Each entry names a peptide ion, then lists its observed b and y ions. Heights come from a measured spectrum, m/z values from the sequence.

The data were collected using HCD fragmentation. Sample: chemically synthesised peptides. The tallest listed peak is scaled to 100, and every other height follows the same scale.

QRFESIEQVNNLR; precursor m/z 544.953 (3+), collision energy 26
175.119 8 y1
258.648 3 y4²⁺
285.167 2 b2
288.203 7 y2
308.182 7 y5²⁺
324.659 7 b5²⁺
372.212 10 y6²⁺
381.201 5 b6²⁺
402.246 12 y3
432.235 3 b3
445.722 25 b7²⁺
509.751 19 b8²⁺
516.289 100 y4
559.285 6 b9²⁺
561.278 14 b4
615.357 75 y5
648.310 64 b5
673.328 1 b11²⁺
743.416 68 y6
761.394 65 b6
872.458 34 y7
890.437 34 b7
985.543 1 y8
1018.495 24 b8

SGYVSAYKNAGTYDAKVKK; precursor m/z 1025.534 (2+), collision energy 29
147.113 7 y1
275.208 57 y2
308.124 87 b3
374.276 34 y3
407.193 27 b4
494.225 14 b5
502.371 17 y4
565.262 25 b6
573.408 60 y5
661.875 8 y12²⁺
688.435 9 y6
728.325 26 b7
743.407 15 y13²⁺
774.852 7 b15²⁺
778.925 19 y14²⁺
822.441 43 y15²⁺
838.899 5 b16²⁺
851.499 10 y7
871.975 25 y16²⁺
888.434 87 b17²⁺
952.481 100 b18²⁺
953.507 18 y17²⁺
970.463 23 b9
1009.568 29 y9
1041.500 20 b10
1080.605 33 y10
1194.648 67 y11
1322.743 51 y12
1477.659 28 b14
1485.806 36 y13
1548.697 9 b15
1556.843 12 y14
1643.875 22 y15
1676.792 12 b16
1775.860 11 b17

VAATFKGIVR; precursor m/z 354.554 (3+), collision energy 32
171.113 17 b2
175.119 47 y1
274.187 6 y2
286.698 9 y5²⁺
360.232 8 y6²⁺
387.271 4 y3
410.756 9 y7²⁺
444.293 100 y4
446.274 9 y8²⁺
481.793 6 y9²⁺
490.266 11 b5
572.388 66 y5
719.456 35 y6
820.504 18 y7
891.541 2 y8

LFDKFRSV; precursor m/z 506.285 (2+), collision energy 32
118.086 1 y1
205.118 2 y2
261.160 10 b2
318.695 9 y5²⁺
361.219 6 y3
376.208 16 y6²⁺
404.229 2 b6²⁺
447.745 2 b7²⁺
449.743 54 y7²⁺
508.288 34 y4
636.383 41 y5
751.410 100 y6
898.478 29 y7

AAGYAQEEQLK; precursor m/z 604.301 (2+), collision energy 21
143.081 23 b2
147.113 14 y1
200.103 14 b3
260.197 9 y2
363.166 27 b4
388.255 9 y3
423.222 5 y7²⁺
434.203 23 b5
504.753 14 y8²⁺
517.298 9 y4
533.264 55 y9²⁺
562.262 9 b6
568.783 23 y10²⁺
646.341 23 y5
691.305 5 b7
774.399 45 y6
845.436 100 y7
948.406 9 b9
1008.500 14 y8
1061.490 9 b10
1065.521 41 y9

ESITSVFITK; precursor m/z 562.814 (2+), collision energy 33
147.113 17 y1
217.082 19 b2
248.160 33 y2
330.166 2 b3
361.245 22 y3
508.313 27 y4
607.381 19 y5
694.413 53 y6
795.461 100 y7
908.545 11 y8
995.577 5 y9

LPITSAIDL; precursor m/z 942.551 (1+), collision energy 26
211.144 11 b2
324.228 10 b3
360.213 3 y3
425.276 25 b4
431.250 1 y4
512.308 15 b5
518.282 2 y5
583.345 100 b6
619.330 16 y6
696.429 73 b7
732.414 1 y7
811.456 66 b8
829.467 14 y8

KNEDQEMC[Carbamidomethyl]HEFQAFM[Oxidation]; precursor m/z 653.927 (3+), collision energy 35
166.053 100 y1
243.145 2 b2
313.122 20 y2
372.188 2 b3
384.159 1 y3
487.215 5 b4
586.727 7 b9²⁺
615.273 1 b5
651.248 21 b10²⁺
724.782 13 b11²⁺
744.316 2 b6
788.811 11 b12²⁺
824.330 6 b13²⁺
875.356 2 b7
1035.387 3 b8
1172.446 1 b9

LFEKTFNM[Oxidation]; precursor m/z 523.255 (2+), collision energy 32
166.053 49 y1
261.160 36 b2
280.096 37 y2
390.202 6 b3
427.165 13 y3
466.713 3 y7²⁺
518.297 4 b4
528.212 19 y4
619.345 7 b5
656.307 34 y5
766.413 4 b6
785.350 100 y6
880.456 6 b7
932.418 50 y7

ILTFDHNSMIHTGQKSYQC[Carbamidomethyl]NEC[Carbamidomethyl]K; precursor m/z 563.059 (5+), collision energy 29
147.113 49 y1
227.175 54 b2
307.143 56 y2
501.194 15 y7²⁺
547.237 44 y13³⁺
550.229 15 y4
608.758 10 y9²⁺
657.622 12 y16³⁺
695.636 12 y17³⁺
701.298 29 y11²⁺
710.260 44 y5
741.323 39 y18³⁺
751.822 100 y12²⁺
779.665 56 y19³⁺
820.351 56 y13²⁺
828.688 41 y20³⁺
838.318 15 y6
862.370 15 y21³⁺
876.893 15 y14²⁺
985.930 12 y16²⁺
1001.382 10 y7
1059.493 20 b9
1088.414 22 y8

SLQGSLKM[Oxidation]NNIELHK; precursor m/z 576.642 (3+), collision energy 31
147.113 16 y1
201.123 59 b2
284.172 26 y2
320.195 1 y5²⁺
329.182 9 b3
377.216 1 y6²⁺
386.203 3 b4
397.256 13 y3
507.755 3 y8²⁺
526.298 26 y4
545.271 4 b10²⁺
571.803 13 y9²⁺
628.345 14 y10²⁺
639.382 14 y5
671.861 13 y11²⁺
700.372 100 y12²⁺
753.425 5 y6
764.401 52 y13²⁺
820.943 1 y14²⁺
867.468 8 y7
1014.504 11 y8
1142.599 3 y9

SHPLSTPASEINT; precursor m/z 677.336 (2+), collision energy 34
120.066 10 y1
225.098 100 b2
234.108 39 y2
312.161 4 b6²⁺
322.151 9 b3
347.193 4 y3
360.687 7 b7²⁺
396.206 6 b8²⁺
435.235 27 b4
439.722 5 b9²⁺
504.243 9 b10²⁺
522.267 11 b5
623.315 25 b6
720.367 1 b7
731.357 3 y7
791.405 16 b8
878.437 11 b9
1007.479 48 b10
1120.563 11 b11

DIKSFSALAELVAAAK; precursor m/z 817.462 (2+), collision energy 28
147.113 6 y1
218.150 9 y2
229.118 5 b2
289.187 9 y3
357.213 13 b3
360.224 16 y4
444.245 21 b4
459.293 7 y5
531.777 3 b10²⁺
572.377 7 y6
588.319 4 b11²⁺
591.314 12 b5
637.853 6 b12²⁺
673.372 5 b13²⁺
678.346 7 b6
701.419 10 y7
703.406 100 y14²⁺
708.890 3 b14²⁺
744.409 2 b15²⁺
749.383 7 b7
759.948 49 y15²⁺
772.456 28 y8
862.467 7 b8
885.540 22 y9
933.504 5 b9
956.578 20 y10
1043.609 38 y11
1062.547 5 b10
1175.631 4 b11
1190.678 29 y12
1274.699 3 b12
1277.710 50 y13
1345.736 2 b13
1405.805 3 y14
1487.810 2 b15